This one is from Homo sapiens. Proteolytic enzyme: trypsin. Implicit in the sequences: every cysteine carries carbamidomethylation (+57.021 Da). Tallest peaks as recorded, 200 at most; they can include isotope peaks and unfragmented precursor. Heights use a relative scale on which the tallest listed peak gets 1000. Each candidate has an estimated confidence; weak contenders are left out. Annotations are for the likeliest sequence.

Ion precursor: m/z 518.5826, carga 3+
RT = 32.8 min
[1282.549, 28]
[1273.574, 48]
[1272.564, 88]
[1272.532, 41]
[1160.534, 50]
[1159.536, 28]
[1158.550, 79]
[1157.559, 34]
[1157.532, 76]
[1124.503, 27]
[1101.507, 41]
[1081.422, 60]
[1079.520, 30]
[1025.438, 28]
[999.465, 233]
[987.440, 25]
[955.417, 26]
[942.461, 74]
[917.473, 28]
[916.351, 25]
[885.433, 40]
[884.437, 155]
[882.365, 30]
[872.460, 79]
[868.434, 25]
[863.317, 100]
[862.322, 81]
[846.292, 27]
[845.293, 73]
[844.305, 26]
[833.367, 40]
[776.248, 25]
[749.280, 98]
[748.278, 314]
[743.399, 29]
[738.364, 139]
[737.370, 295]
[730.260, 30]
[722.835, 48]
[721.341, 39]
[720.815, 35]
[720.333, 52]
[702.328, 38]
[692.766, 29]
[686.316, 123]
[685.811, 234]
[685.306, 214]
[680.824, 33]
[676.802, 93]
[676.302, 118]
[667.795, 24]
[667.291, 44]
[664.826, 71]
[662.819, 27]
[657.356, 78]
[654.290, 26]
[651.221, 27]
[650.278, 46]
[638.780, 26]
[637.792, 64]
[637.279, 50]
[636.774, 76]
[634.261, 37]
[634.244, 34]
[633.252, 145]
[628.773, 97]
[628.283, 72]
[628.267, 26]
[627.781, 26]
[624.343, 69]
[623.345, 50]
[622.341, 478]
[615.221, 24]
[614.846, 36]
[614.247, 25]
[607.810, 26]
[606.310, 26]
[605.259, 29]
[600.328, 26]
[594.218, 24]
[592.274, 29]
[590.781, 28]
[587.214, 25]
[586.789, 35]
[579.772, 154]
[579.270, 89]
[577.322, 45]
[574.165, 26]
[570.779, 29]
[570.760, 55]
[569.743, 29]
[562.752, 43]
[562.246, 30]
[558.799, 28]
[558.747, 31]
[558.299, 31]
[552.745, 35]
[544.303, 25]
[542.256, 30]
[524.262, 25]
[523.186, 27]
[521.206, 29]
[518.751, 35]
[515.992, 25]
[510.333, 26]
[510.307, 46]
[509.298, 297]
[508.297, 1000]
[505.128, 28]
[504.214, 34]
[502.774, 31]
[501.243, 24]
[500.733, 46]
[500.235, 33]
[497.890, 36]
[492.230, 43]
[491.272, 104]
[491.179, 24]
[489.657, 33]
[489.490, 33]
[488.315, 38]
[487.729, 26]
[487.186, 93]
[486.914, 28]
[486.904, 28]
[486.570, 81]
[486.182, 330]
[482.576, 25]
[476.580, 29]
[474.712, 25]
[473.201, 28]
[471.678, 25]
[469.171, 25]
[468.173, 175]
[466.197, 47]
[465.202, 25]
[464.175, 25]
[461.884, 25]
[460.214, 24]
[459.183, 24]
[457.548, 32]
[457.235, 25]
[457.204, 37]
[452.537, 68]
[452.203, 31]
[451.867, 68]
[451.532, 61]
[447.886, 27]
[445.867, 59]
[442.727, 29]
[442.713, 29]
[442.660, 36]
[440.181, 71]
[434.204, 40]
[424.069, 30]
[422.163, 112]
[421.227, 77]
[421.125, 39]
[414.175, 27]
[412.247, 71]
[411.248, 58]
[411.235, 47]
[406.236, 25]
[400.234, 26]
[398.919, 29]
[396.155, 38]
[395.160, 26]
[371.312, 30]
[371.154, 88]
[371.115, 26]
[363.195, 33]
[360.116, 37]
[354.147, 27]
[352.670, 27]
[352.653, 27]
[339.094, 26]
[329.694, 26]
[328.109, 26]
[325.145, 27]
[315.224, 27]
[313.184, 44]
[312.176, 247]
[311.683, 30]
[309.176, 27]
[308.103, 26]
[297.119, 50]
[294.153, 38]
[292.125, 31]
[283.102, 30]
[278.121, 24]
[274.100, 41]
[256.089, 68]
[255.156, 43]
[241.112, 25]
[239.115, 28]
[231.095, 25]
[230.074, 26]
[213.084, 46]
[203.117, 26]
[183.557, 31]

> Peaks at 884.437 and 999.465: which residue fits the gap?
Here the gap is 115.028, a match for aspartate (D) with its residue mass of 115.027.

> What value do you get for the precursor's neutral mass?
1552.726 Da; that is (m/z − 1.00728) times 3.

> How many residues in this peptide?
14 residues.

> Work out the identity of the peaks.
y2 +HR 312.176 | y3 +V 411.248 | y4 +P 508.297 | y5 +N 622.341 | y6 +D 737.370 | y7 +F 884.437 | y7++ 442.727 | y8 +D 999.465 | y8++ 500.235 | y10 +GT 1157.532 | y10++ 579.270 | y11 +D 1272.564 | y11++ 636.774 | y12++ +P 685.306 | y13++ +A 720.815 | y4-NH3 491.272 | y6-NH3 720.333 | y7-NH3++ 434.204 | y9-NH3++ 542.256 | y10-NH3++ 570.760 | y11-H2O++ 627.781 | y11-NH3++ 628.267 | y12-H2O++ 676.302 | internal DN 230.074 | internal DGT 274.100 | internal PDGT 371.154 | internal PDGTD 486.182 | internal PDGTDF 633.252 | y4 M+1 509.298 | y5 M+1 623.345 | internal PDGTDF M+1 634.261 | y11++ M+1 637.279 | y12-H2O++ M+1 676.802 | y12++ M+1 685.811 | y12++ M+2 686.316 | y6-NH3 M+1 721.341 | y7 M+1 885.433 | y11 M+1 1273.574

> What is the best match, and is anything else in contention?
LAPDGTDFDNPVHR (0.99)

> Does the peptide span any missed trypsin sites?
No missed sites.

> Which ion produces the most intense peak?
m/z 508.297 is labelled y4, which refers to the last 4 residues (PVHR), charge 1+.

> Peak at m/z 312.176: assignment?
At m/z 312.176: y2, corresponding to the last 2 residues (HR), charge 1+.